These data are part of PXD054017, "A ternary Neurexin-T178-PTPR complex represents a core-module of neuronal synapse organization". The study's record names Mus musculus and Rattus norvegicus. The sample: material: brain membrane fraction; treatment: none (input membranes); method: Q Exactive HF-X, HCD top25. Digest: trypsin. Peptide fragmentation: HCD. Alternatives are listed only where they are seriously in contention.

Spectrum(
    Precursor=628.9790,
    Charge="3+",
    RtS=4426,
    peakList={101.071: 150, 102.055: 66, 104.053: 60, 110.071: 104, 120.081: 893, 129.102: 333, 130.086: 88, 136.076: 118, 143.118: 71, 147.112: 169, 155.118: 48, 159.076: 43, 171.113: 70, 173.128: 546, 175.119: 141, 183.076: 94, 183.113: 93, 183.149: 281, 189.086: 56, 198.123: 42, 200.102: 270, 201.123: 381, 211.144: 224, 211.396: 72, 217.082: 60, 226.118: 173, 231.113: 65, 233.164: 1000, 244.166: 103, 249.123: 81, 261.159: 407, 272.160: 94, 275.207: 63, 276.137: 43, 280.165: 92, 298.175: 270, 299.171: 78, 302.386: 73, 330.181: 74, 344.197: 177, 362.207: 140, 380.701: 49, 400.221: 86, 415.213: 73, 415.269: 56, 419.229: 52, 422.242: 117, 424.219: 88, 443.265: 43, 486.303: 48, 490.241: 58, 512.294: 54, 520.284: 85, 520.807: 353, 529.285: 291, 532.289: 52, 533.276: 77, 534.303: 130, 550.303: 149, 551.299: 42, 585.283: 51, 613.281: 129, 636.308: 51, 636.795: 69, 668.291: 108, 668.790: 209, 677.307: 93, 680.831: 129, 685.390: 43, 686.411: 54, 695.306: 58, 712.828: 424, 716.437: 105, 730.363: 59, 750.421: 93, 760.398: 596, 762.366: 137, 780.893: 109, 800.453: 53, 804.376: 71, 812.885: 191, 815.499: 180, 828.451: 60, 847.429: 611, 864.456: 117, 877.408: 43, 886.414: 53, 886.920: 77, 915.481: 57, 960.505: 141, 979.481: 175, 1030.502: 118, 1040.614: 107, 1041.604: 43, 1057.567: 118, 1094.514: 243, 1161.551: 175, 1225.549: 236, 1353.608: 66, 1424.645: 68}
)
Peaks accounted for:
- 101.071: immonium Q
- 104.053: immonium M
- 120.081: immonium F
- 129.102: y1-H2O
- 130.086: y1-NH3
- 143.118: internal-VA-CO
- 147.112: y1
- 171.113: internal-VA
- 173.128: internal-TV-CO
- 183.113: internal-TV-H2O
- 200.102: internal-AQ
- 201.123: internal-TV
- 231.113: internal-FT-H2O
- 233.164: a2
- 249.123: internal-FT
- 261.159: b2
- 272.160: internal-TVA
- 275.207: y2
- 276.137: internal-M(ox)K
- 299.171: internal-VAQ
- 344.197: b3-H2O
- 362.207: b3
- 400.221: internal-TVAQ
- 419.229: internal-FTVA
- 422.242: y3
- 424.219: y7-NH3(2+)
- 443.265: b4-H2O
- 486.303: y4-CH4SO
- 490.241: y8(2+)
- 532.289: y4-H2O
- 533.276: y4-NH3
- 550.303: y4
- 551.299: y4+i
- 613.281: y10(2+)
- 668.790: y11-NH3(2+)
- 677.307: y11(2+)
- 680.831: y12-CH4SO(2+)
- 686.411: y6-CH4SO
- 712.828: y12(2+)
- 730.363: y13-CH4SO(2+)
- 750.421: y6
- 762.366: y13(2+)
- 780.893: y14-CH4SO(2+)
- 800.453: y7-CH4SO
- 804.376: y14-NH3(2+)
- 812.885: y14(2+)
- 847.429: y7-NH3
- 864.456: y7
- 877.408: y15-H2O(2+)
- 886.414: y15(2+)
- 886.920: y15(2+)+i
- 915.481: y8-CH4SO
- 979.481: y8
- 1030.502: y9-CH4SO
- 1094.514: y9
- 1161.551: y10-CH4SO
- 1225.549: y10
- 1353.608: y11
- 1424.645: y12
Candidate sequences:
1. IFTVAQMDDNSIQM(ox)KK, 0.99
Chemical formula: C80H133N21O27S2
Calculated monoisotopic mass: 1883.9121 Da
Precursor error: +1.6 ppm
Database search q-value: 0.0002
Measured neutral mass: 1883.915 Da
Residues whose order the peaks leave open: S11-I12